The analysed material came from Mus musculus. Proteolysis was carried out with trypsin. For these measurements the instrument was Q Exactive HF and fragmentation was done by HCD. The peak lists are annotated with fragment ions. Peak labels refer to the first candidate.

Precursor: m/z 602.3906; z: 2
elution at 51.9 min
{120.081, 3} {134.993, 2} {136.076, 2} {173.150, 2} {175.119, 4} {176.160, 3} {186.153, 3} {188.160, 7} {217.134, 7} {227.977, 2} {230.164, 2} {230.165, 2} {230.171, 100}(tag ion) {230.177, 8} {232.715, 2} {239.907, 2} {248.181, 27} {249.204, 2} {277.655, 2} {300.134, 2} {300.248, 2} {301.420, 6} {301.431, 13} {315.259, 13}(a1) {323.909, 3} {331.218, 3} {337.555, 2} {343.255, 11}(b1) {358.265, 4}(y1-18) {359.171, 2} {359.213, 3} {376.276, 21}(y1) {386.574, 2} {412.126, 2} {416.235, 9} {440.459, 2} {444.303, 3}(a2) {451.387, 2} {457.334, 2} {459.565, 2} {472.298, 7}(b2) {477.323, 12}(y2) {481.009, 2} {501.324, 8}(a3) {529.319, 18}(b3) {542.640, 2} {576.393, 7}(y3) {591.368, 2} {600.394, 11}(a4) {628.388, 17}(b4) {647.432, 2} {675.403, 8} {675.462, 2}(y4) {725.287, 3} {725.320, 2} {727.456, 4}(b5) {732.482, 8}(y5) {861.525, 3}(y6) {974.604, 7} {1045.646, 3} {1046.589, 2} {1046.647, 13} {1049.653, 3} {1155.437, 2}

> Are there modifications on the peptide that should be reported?
Yes, the peptide bears a TMT 6/10/11-plex tag on the N-terminus and a TMT 6/10/11-plex tag on K7.

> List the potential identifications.
- (+229.16)-LEGVVTK(+229.16) - confident, 99%

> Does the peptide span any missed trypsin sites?
It has none.

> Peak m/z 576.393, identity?
The signal at m/z 576.393 corresponds to y3, namely the last 3 residues (VTK), charge 1+.

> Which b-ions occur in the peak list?
b1, b2, b3, b4 and b5.

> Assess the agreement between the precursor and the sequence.
Calc. m/z 602.3893, error +2.2 ppm.